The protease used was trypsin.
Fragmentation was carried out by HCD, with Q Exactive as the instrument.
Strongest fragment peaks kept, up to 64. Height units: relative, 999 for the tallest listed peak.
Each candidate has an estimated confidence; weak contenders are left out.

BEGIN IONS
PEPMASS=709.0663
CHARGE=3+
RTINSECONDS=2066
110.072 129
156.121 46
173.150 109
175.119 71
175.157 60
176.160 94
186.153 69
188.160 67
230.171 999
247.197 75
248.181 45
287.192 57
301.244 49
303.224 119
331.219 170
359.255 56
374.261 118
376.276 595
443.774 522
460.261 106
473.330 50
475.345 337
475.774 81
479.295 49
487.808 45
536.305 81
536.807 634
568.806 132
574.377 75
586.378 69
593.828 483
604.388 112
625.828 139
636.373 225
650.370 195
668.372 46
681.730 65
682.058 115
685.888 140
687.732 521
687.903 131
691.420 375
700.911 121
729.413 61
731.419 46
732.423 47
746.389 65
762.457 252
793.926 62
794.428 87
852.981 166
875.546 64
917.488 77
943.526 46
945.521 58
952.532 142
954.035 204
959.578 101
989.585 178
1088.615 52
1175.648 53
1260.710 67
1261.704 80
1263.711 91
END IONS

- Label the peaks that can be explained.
  m/z 230.17: whole tag
m/z 303.22: a1+
m/z 331.22: b1+
m/z 376.28: y1+
m/z 475.35: y2+
m/z 475.77: b4++
m/z 568.81: b6++
m/z 586.38: y3-H2O+
m/z 604.39: y3+
m/z 625.83: b7++
m/z 687.73: precursor-CH4SO+++
m/z 691.42: y4+
m/z 762.46: y5+
m/z 875.55: y6+
m/z 989.59: y7+
m/z 1175.65: y9+

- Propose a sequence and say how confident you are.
  [TMT6plex]-TM[Oxidation]K[TMT6plex]DAN[Deamidated]NLASEVK[TMT6plex]
ID confidence: firm, 98%

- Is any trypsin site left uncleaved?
  1 (after K3).

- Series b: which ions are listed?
  b1, b4, b6 and b7.